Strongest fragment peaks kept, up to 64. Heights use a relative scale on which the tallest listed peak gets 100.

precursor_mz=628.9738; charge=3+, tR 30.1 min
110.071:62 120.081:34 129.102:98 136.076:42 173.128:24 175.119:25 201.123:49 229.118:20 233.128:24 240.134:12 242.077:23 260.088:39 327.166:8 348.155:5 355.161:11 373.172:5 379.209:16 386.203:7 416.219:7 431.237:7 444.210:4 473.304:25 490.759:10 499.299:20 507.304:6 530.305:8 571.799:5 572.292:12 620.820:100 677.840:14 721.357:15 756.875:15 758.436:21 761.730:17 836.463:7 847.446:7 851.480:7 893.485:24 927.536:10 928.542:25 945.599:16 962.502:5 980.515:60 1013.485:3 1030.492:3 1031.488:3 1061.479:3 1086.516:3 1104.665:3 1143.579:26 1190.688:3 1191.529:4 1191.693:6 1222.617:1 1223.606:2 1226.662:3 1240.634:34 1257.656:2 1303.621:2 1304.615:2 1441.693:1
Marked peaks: 175.119 y1; 379.209 y3; 507.304 y4; 836.463 y7; 893.485 y8; 980.515 y9; 490.759 y9^2+; 1143.579 y10; 572.292 y10^2+; 1240.634 y11; 620.820 y11^2+; 677.840 y12^2+; 721.357 y13^2+; 756.875 y14^2+; 260.088 b3; 373.172 b4; 444.210 b5; 962.502 y9-H2O; 1222.617 y11-H2O; 1223.606 y11-NH3; 242.077 b3-H2O; 355.161 b4-H2O; 173.128 internal SL-CO; 201.123 internal SL; 229.118 internal DL; 348.155 internal PYS; 386.203 internal LASN; 120.081 F immonium; 136.076 Y immonium
Best hit: DGSLASNPYSGDLTKFGR [99%]
Theoretical neutral mass: 1883.9014 Da; Matched intensity: 60%; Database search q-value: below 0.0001; Protein: Ubiquitin-associated protein 2-like (UBAP2L, Q14157); Taxon: Homo sapiens; Precursor neutral mass: 1883.900 Da

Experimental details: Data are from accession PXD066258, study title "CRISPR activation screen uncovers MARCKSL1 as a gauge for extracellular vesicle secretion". The origin of the sample is Homo sapiens. Proteolysis was carried out with trypsin. Which fragmentation method? HCD.